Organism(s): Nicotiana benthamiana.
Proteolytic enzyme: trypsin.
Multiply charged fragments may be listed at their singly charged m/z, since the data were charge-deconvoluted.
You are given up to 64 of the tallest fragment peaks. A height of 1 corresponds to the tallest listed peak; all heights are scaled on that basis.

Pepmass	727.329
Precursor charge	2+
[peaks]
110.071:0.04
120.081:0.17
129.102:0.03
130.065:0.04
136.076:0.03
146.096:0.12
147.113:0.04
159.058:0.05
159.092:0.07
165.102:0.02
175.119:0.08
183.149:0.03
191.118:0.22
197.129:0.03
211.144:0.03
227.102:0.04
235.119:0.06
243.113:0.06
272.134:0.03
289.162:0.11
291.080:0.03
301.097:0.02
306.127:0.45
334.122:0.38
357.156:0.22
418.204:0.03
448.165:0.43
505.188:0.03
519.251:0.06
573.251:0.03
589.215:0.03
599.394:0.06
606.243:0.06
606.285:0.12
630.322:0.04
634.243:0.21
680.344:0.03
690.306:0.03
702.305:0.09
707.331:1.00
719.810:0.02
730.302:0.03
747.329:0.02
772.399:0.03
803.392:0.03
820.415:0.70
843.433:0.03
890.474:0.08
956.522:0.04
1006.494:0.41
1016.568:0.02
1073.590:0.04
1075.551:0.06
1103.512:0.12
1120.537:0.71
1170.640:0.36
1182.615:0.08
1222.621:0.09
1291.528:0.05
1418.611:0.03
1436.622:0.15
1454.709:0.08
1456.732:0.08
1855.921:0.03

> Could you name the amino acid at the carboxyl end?
Residue: arginine (R).

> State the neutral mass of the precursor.
Using (m/z − 1.00728) × 2, the mass is 1452.643 Da.

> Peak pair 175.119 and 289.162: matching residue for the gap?
The residue mass of asparagine (N) is 114.043, which matches the gap of 114.043.

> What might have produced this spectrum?
(+26)-FC(cam)NWITSTENR, 0.90

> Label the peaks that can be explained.
175.119: y1; 289.162: y2; 418.204: y3; 519.251: y4; 606.285: y5; 707.331: y6; 820.415: y7; 1006.494: y8; 1120.537: y9; 334.122: b2; 448.165: b3; 634.243: b4; 747.329: b5; 272.134: y2-NH3; 690.306: y6-NH3; 803.392: y7-NH3; 1103.512: y9-NH3; 730.302: b5-NH3; 146.096: a1; 306.127: a2; 120.081: imm. F; 159.092: imm. W

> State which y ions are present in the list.
y1, y2, y3, y4, y5, y6, y7, y8 and y9.

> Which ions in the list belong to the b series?
b2, b3, b4 and b5.

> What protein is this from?
Photosystem II protein D1 (psbA, Q3C1G3, Nicotiana sylvestris), residues 17 to 27 (shared; other genes: 1).